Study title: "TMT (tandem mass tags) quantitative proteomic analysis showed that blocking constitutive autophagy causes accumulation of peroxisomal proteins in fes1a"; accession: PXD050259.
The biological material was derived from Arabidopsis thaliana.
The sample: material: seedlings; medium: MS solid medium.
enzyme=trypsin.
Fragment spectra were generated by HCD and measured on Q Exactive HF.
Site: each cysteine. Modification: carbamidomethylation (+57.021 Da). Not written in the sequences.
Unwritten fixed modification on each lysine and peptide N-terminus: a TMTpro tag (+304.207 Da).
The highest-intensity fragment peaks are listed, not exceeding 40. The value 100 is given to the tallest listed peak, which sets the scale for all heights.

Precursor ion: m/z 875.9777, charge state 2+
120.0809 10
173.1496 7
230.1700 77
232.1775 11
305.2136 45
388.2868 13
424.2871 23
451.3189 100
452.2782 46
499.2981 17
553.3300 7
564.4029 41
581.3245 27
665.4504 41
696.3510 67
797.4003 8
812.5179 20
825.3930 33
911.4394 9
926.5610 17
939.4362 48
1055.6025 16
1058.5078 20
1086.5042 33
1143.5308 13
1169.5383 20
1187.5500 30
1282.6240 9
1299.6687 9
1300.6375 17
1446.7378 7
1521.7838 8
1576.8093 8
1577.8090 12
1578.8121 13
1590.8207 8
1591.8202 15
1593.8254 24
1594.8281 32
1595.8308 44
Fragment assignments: y1 at 451.32; y2 at 564.40; y3 at 665.45; y4 at 812.52; y5 at 926.56; y6 at 1055.60; y8 at 1299.67; b1 at 452.28; b2 at 581.32; b3 at 696.35; b4 at 825.39; b5 at 939.44; b6 at 1086.50; b7 at 1187.55; b8 at 1300.64; b7-H2O at 1169.54; b8-H2O at 1282.62; a1 at 424.29; a2 at 553.33; a4 at 797.40; a5 at 911.44; a6 at 1058.51; F immonium at 120.08; tag ion at 305.21
Likeliest peptide: FEDENFTLK - very high, 99%
Modifications: only the fixed ones | Theoretical neutral mass: 1749.9434 Da | Error: -1.5 ppm | Share of listed intensity explained: 69% | Bonds covered: 8 of 8 | Residues the ladder does not order: none